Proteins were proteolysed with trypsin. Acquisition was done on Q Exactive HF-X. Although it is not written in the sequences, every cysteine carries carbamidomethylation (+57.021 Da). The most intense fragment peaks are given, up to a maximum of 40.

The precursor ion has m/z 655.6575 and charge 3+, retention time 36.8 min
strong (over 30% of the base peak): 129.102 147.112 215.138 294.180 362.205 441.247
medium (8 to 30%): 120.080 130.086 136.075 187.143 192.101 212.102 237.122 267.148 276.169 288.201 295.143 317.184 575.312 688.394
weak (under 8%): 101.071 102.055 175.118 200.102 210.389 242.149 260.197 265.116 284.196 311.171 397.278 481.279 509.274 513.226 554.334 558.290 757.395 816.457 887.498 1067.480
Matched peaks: 147.112 is y1 +K | 575.312 is y5 | 688.394 is y6 +I | 816.457 is y7 +Q | 887.498 is y8 +A | 265.116 is b2 +YT | 129.102 is y1-H2O | 130.086 is y1-NH3 | 558.290 is y5-NH3 | 237.122 is a2 | 101.071 is immonium Q | 102.055 is immonium E | 136.075 is immonium Y
Putative peptide: YTPNVSDATEAQIQQATK [probable, 90%]
Calculated mass: 1963.9487 Da
Precursor mass error: +1.0 ppm
Share of listed intensity explained: 24%
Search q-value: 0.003
Measured neutral mass: 1963.951 Da